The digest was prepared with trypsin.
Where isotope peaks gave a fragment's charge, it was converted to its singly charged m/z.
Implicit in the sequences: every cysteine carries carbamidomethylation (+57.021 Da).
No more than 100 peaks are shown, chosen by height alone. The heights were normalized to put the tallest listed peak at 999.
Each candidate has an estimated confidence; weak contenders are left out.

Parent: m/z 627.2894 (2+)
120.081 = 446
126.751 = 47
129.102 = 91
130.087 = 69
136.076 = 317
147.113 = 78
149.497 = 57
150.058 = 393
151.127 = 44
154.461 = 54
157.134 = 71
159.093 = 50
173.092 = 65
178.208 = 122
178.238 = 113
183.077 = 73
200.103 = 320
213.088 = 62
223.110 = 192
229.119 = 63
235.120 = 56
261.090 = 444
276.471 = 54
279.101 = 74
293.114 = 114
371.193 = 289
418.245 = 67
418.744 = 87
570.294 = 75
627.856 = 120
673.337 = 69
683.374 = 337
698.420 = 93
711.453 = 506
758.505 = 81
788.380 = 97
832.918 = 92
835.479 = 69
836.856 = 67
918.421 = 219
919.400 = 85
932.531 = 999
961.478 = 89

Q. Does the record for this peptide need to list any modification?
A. No, there is none to report.

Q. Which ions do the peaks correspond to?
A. 136.076 imm(Y); 150.058 y1; 183.077 b2-NH3; 200.103 b2; 261.090 y2-H2O; 279.101 y2; 371.193 internal QIE; 570.294 b5; 683.374 b6

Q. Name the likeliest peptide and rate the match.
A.
1. AQIEQIYEEM (prob. 0.99)